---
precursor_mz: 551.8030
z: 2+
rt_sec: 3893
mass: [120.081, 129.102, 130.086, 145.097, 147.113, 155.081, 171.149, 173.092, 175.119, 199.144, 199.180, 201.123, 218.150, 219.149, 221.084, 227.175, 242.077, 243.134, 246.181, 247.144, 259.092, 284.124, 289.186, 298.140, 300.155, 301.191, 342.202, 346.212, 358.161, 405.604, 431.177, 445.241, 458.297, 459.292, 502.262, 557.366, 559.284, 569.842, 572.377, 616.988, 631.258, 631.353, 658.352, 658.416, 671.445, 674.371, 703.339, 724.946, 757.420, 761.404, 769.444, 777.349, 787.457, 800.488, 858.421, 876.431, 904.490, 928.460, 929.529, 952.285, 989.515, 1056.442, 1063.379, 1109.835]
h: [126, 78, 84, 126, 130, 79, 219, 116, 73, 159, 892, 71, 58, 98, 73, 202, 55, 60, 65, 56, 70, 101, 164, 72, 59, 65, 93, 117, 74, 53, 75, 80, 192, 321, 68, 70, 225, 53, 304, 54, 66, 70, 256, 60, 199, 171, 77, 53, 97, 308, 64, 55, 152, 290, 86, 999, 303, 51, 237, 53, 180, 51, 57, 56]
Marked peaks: 147.113: y1 | 246.181: y2 | 674.371: y6 | 761.404: y7 | 876.431: y8 | 989.515: y9 | 227.175: b2 | 342.202: b3 | 129.102: y1-18 | 130.086: y1-17 | 858.421: y8-18 | 199.180: a2 | 300.155: int GLE | 358.161: int EEV
Matches:
  LLDSGLEEVK | near certain
PTMs: none; Monoisotopic mass: 1101.5918 Da; Precursor error: -0.3 ppm; Share of listed intensity explained: 38%; Backbone bonds with an ion: 6 of 9; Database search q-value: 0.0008; Source protein: HNH nuclease domain-containing protein (CHLRE_12g491250v5, A8ILS7); Protein positions: 315-324; Neutral mass: 1101.591 Da; Residues whose order the peaks leave open: G5-E8

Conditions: The sample originates from Chlamydomonas reinhardtii. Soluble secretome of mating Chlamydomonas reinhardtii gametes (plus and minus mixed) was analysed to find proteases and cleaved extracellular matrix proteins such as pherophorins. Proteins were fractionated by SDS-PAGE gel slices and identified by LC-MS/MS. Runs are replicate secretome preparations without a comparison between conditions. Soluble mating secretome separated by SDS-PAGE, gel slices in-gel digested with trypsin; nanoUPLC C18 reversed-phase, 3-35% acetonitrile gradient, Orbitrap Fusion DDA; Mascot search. The sample: material: soluble secretome of mating gametes; extract: SDS-PAGE gel slice, tryptic digest. Protease used: trypsin. The spectra were recorded on Orbitrap Fusion.